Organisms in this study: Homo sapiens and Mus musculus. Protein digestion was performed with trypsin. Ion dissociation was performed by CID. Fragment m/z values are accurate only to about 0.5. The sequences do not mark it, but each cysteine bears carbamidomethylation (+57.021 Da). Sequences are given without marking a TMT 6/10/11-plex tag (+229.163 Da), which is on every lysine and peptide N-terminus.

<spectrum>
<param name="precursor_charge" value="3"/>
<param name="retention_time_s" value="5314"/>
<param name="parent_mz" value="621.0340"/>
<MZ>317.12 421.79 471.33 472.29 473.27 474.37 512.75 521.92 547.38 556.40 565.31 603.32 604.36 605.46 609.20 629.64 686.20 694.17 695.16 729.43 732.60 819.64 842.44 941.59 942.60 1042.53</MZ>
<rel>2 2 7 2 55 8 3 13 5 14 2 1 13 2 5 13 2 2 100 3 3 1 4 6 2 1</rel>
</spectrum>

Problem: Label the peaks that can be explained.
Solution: 421.79 b6 2+; 471.33 b7 2+; 473.27 y2; 474.37 y2 M+1; 512.75 b8-H2O 2+; 521.92 b8 2+; 556.40 b9-H2O 2+; 565.31 b9 2+; 604.36 y3; 605.46 y3 M+1; 629.64 b10 2+; 695.16 b11 2+; 729.43 b5; 732.60 y4; 842.44 b6; 941.59 b7; 942.60 b7 M+1; 1042.53 b8

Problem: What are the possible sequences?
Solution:
1. TIEGVIVTSQMPK	99%

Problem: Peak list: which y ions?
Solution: y2, y3 and y4.

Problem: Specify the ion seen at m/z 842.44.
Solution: For m/z 842.44, the assignment is b6: the first 6 residues (TIEGVI), charge 1+.

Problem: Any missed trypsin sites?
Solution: There are none.

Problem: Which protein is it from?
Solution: AP-3 complex subunit mu-2 (Ap3m2, Q8R2R9, Mus musculus), residues 304 to 316.